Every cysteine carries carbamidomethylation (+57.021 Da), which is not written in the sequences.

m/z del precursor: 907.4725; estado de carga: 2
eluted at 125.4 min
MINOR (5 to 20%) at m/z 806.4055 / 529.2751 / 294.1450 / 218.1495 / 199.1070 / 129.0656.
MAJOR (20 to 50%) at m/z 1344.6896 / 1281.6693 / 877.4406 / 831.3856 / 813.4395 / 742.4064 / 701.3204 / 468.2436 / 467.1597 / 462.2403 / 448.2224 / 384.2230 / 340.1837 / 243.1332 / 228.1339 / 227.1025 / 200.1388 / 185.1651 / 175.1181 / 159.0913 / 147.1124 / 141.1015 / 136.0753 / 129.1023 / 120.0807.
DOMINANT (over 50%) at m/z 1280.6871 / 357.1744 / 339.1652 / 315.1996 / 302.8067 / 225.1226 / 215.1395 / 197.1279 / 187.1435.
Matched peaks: 129.1023: y1-H2O; 147.1124: y1; 200.1388: y2-H2O; 215.1395: a2; 218.1495: y2; 225.1226: b2-H2O; 243.1332: b2; 315.1996: y3; 339.1652: b3-H2O; 340.1837: internal LPE; 357.1744: b3; 462.2403: y4; 468.2436: internal PELQ; 742.4064: y8-CH4SO; 806.4055: y8; 813.4395: y9-CH4SO; 877.4406: y9; 1280.6871: y13-CH4SO; 1344.6896: y13
Top hit: EINLPELQAGSSIM(+15.99)PAK
Match probability: 0.99
Elemental formula: C78H132N20O27S
Precursor mass error: +0.7 ppm
Explained intensity: 55%
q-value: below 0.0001
Protein match: Aspartate ammonia-lyase (aspA, B4EXE5)
Taxon: Proteus mirabilis
Neutral mass: 1812.930 Da

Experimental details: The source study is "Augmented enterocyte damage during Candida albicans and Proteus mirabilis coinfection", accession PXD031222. Species listed for the study: Candida albicans and Proteus mirabilis HI4320. Recorded for this sample: strain: HI4320; medium: KBM cell culture medium; treatment: none (unconditioned medium); time: 5 h. Proteolysis: trypsin. Instrument | Q Exactive HF.